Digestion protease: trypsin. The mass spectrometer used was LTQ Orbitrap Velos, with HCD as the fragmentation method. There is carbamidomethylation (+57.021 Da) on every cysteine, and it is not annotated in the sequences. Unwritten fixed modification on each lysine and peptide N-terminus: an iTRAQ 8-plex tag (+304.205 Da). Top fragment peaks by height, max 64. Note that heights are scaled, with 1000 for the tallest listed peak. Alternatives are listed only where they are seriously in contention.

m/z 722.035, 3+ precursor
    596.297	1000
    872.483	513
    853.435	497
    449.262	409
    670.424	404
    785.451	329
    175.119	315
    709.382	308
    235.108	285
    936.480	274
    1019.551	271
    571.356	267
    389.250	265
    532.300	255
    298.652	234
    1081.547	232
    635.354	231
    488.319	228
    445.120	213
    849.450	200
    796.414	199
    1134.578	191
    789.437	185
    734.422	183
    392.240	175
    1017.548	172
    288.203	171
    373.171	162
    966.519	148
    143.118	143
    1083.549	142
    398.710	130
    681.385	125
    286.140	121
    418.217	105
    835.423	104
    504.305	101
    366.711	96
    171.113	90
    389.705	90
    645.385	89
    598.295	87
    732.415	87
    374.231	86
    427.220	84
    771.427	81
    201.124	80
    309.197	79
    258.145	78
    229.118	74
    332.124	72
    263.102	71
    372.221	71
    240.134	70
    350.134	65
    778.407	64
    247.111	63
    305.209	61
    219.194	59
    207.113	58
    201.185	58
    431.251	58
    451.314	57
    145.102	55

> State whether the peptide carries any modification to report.
Yes, it bears oxidation on M3 and oxidation on M13.

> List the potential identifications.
{"SGM(ox)ISGLDFSDVM(ox)VTIR": "99%"}

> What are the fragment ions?
int. GL-CO = 143.118, int. GL = 171.113, y1 = 175.119, int. IS = 201.124, int. FS-CO = 207.113, int. LD = 229.118, int. FS = 235.108, int. ISG-H2O = 240.134, int. VM(ox) = 247.111, int. ISG = 258.145, int. DF = 263.102, int. GLD = 286.140, y2 = 288.203, cleaved tag = 305.209, int. DFS-H2O = 332.124, int. DFS = 350.134, y3-NH3 = 372.221, int. SGLD = 373.171, y3 = 389.250, b1 = 392.240, b2-H2O = 431.251, b2 = 449.262, y4 = 488.319, b3-CH4SO = 532.300, y5-CH4SO = 571.356, b3 = 596.297, y5 = 635.354, b4-CH4SO = 645.385, y6-CH4SO = 670.424, a4 = 681.385, b4 = 709.382, b5-CH4SO = 732.415, y6 = 734.422, b5-H2O = 778.407, y7-CH4SO = 785.451, b6-CH4SO = 789.437, b5 = 796.414, b6-H2O = 835.423, y7 = 849.450, b6 = 853.435, y8-CH4SO = 872.483, y8 = 936.480, b7 = 966.519, b8-CH4SO = 1017.548, y9-CH4SO = 1019.551, b8 = 1081.547, y9 = 1083.549, y10-CH4SO = 1134.578

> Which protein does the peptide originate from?
Electrogenic aspartate/glutamate antiporter SLC25A12, mitochondrial (Slc25a12, F1LX07, Rattus norvegicus), residues 174 to 190; number of other genes with the same peptide: 1.

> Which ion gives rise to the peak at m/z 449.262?
m/z 449.262 is labelled b2, which refers to the first 2 residues (SG), charge 1+.